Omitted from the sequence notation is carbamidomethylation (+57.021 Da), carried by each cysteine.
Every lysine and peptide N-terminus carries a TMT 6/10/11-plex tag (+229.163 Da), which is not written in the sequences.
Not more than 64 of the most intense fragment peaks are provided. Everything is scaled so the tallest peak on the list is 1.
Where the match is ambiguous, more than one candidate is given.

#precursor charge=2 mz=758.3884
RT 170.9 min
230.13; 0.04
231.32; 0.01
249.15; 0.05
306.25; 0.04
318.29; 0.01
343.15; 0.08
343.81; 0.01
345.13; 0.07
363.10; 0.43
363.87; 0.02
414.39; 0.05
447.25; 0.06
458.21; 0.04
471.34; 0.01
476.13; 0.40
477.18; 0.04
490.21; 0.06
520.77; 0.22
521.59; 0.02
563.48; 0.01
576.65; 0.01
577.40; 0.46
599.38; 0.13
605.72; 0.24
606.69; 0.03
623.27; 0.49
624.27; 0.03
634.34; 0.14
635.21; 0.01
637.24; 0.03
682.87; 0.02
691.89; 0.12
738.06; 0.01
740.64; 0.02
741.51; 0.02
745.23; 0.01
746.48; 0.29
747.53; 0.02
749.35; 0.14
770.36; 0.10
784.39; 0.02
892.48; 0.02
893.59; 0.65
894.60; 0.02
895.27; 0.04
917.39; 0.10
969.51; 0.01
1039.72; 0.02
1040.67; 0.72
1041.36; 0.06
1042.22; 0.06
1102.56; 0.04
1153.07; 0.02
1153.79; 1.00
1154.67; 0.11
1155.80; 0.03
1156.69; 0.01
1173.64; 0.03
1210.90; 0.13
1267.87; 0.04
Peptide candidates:
  LAGQFFFIGGDD (0.99)
Molecular formula: C69[13C]4H103N14[15N]O20
Calculated monoisotopic mass: 1514.7608 Da
Mass error: +0.9 ppm
Order taken from the database: G3-Q4
Fragment ions:
b(8)	1153.79
b(7)	1040.67
b(6)	893.59
y(6)	623.27
y(4)	363.10
y(5)	476.13
b(5)	746.48
precursor-H2O 2+	749.35
b(9)	1210.90
b(4)	599.38
b(8) 13C	1154.67
y(8)	917.39
y(7)	770.36
b(1)	343.15
y(4)-H2O	345.13
b(2)	414.39
y(2)	249.15
y(10)	1102.56
b(10)	1267.87
y(5)-H2O	458.21
y(5) 13C	477.18
y(3)	306.25
y(11)	1173.64
y(6) 13C	624.27
b(5) 13C	747.53
b(6) 13C	894.60

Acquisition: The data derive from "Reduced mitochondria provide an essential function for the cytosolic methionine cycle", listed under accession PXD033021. The sample was obtained from Paratrimastix pyriformis. Recorded for this sample: material: cells; tmt channels: differential centrifugation subcellular fractions (LOPIT). Protein digestion was performed with trypsin. Instrument = Orbitrap Fusion; fragmentation = CID. Fragment tolerance: 0.5 m/z.